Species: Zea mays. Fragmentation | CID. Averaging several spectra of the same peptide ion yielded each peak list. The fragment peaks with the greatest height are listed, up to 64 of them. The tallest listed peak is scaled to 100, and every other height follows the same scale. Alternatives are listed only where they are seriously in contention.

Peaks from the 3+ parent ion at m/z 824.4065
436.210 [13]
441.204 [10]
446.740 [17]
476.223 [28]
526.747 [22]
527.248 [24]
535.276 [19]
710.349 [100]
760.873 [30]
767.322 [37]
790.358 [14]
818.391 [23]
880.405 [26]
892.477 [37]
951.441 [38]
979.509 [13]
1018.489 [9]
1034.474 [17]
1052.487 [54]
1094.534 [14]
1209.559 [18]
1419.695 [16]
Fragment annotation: 436.210: y4; 535.276: y5 +V; 892.477: y8 +PFI; 446.740: y8²⁺; 979.509: y9 +S; 1094.534: y10 +N[+0.9840]; 1209.559: y11 +D; 1419.695: y13 +PI; 710.349: y13²⁺; 760.873: y14²⁺ +T; 767.322: b8; 880.405: b9 +I; 951.441: b10 +A; 476.223: b10²⁺; 1052.487: b11 +T; 526.747: b11²⁺; 790.358: b16²⁺; 1018.489: b20²⁺; 1034.474: b11-H2O; 818.391: p-H2O³⁺; 527.248: b11²⁺ isotope
Best match: GHN[+0.9840]GEVTAIATPIDN[+0.9840]SPFIVSSSR
ID confidence: 90%
Chemical formula: C106H167N29O39 | Calculated monoisotopic mass: 2470.1976 Da | Explained intensity: 98%